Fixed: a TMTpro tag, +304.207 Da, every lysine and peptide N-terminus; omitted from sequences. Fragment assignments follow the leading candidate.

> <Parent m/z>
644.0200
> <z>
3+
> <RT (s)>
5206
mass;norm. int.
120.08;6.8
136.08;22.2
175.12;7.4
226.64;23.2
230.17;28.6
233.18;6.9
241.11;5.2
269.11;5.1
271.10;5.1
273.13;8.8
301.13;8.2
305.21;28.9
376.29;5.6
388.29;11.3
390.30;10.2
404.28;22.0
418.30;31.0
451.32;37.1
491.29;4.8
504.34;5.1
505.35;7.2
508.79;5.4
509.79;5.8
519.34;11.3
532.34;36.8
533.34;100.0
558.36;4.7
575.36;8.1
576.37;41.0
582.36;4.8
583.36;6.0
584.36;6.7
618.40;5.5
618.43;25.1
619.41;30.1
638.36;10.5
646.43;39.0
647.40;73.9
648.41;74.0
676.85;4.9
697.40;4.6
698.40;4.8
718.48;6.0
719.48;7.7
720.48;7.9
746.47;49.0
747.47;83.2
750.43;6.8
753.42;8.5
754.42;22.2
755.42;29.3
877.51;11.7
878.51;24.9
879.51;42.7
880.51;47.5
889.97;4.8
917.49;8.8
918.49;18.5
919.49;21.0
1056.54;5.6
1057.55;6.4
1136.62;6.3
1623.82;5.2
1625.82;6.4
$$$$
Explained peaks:
ion	m/z
y1 +K	451.32
y2 +M	582.36
y4 +GN	753.42
b1 +L	418.30
b2 +T	519.34
b3 +G	576.37
b4 +A	647.40
b5 +V	746.47
b6 +M	877.51
b3-H2O	558.36
a1	390.30
a4	619.41
a5	718.48
Imm-Y	136.08
intact tag	305.21
Putative IDs:
* LTGAVMHYGNMK [high]
Elemental formula: C73[13C]14H142N18[15N]4O22S2
Calculated mass: 1929.0462 Da
Mass error: -4.1 ppm
Explained intensity: 30%
Backbone bonds with an ion: 9 of 11
Residues whose order the peaks leave open: H7-Y8, G9-N10

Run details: Sample origin: Mus musculus. The study examines how protein solubility changes in mouse soleus muscle during aging, profiling soluble and insoluble (insolubilome) protein fractions. Samples were multiplexed with 18-plex TMT, so each run holds a mix of conditions; the runs are basic pH reverse phase fractions of one TMT mix. Experimental condition: run type: fraction series; material: soleus muscle; fraction: 30. Proteolysis was carried out with trypsin. Note that the data were acquired on Orbitrap Exploris 480 with HCD fragmentation.